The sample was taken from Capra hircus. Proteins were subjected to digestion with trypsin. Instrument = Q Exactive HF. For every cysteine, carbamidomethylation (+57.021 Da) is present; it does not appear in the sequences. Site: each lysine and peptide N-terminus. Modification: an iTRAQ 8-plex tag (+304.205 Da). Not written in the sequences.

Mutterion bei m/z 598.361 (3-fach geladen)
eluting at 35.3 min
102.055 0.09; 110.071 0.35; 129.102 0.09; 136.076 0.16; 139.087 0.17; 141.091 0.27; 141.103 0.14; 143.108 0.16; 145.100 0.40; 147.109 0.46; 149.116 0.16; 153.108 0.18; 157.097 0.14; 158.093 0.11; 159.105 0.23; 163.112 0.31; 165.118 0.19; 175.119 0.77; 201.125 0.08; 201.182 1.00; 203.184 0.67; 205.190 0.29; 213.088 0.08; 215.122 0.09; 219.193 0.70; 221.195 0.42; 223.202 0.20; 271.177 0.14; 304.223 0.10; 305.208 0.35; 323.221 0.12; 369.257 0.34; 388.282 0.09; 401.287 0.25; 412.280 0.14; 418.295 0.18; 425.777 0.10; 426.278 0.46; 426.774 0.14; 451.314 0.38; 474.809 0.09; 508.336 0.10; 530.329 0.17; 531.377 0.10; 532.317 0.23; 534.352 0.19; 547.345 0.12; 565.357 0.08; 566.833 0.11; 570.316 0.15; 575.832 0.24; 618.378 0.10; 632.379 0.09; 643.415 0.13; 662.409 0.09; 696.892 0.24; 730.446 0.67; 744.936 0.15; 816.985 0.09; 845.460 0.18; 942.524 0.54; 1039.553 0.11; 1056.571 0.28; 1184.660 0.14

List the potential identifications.
KNPDSLELIR - confident

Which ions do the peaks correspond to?
ion	m/z
y1+	175.119
y3+	401.287
y4+	530.329
y5+	643.415
y6+	730.446
y7+	845.460
y8+	942.524
y9+	1056.571
b1++	369.257
b2++	426.278
b3++	474.809
b4++	532.317
b5++	575.832
b6++	632.379
b7++	696.892
y1-NH3+	158.093
y2-NH3+	271.177
y9-NH3+	1039.553
b5-H2O++	566.833
b8-NH3++	744.936
Imm-E	102.055

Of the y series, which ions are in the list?
y1, y3, y4, y5, y6, y7, y8 and y9.